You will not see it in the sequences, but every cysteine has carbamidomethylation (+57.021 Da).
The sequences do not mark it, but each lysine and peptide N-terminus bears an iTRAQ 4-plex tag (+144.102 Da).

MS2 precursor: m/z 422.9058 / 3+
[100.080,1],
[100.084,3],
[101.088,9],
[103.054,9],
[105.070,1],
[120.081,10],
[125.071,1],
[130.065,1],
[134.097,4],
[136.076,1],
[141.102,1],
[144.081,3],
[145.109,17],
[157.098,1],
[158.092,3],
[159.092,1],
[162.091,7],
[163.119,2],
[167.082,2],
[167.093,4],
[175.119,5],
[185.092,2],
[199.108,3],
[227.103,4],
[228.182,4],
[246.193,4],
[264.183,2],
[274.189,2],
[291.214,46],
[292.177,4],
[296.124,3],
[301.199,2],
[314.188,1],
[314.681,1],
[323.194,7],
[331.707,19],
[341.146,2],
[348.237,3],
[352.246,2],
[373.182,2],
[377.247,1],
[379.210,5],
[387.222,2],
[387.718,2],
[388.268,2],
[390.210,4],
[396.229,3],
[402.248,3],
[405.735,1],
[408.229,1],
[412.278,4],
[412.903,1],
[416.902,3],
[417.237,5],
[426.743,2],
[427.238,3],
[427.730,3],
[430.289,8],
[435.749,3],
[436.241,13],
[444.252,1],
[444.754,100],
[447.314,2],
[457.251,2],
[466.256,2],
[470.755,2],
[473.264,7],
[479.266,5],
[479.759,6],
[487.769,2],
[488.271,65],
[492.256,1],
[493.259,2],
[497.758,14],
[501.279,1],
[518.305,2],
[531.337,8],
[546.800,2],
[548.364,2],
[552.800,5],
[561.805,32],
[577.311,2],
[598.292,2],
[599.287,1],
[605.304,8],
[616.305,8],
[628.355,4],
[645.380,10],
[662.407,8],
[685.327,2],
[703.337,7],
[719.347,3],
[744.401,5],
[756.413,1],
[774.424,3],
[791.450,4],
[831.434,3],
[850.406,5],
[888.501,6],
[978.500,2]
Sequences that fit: {"FSPENTRK": "99%"}
Calculated monoisotopic mass: 1265.6972 Da
Intensity explained: 64%
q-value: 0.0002
Precursor neutral mass: 1265.696 Da
Fragment ions: y1 at 291.214, y2 at 447.314, y3 at 548.364, y4 at 662.407, y4++ at 331.707, y5 at 791.450, y5++ at 396.229, y6 at 888.501, y6++ at 444.754, y7++ at 488.271, b1 at 292.177, b2 at 379.210, b4 at 605.304, b5 at 719.347, y1-NH3 at 274.189, y2-NH3 at 430.289, y3-NH3 at 531.337, y4-NH3 at 645.380, y4-NH3++ at 323.194, y5-NH3 at 774.424, y5-H2O++ at 387.222, y5-NH3++ at 387.718, y6-H2O++ at 435.749, y6-NH3++ at 436.241, y7-H2O++ at 479.266, y7-NH3++ at 479.759, a1 at 264.183, a4 at 577.311, precursor-H2O+++ at 416.902, internal SP-CO at 157.098, internal SP-H2O at 167.082, internal SP at 185.092, internal PE-CO at 199.108, internal PE at 227.103, internal PEN at 341.146, internal PENTR at 598.292, immonium F at 120.081, intact tag at 145.109, precursor-H2O+++ isotope at 417.237

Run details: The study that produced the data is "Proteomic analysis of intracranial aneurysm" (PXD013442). Taxon: Homo sapiens. Pooled tissue disrupted in liquid nitrogen, lysed in 0.5% SDS/100 mM TEAB, BCA assay; serum pooled and depleted with MARS-14 column; iTRAQ labelling; LC-MS/MS on LTQ Orbitrap. The sample: material: brain vessel tissue; groups in itraq mix: control and three intracranial aneurysm subgroups (pooled). Proteins were cut into peptides with trypsin. Fragmentation by HCD; spectra measured on LTQ Orbitrap.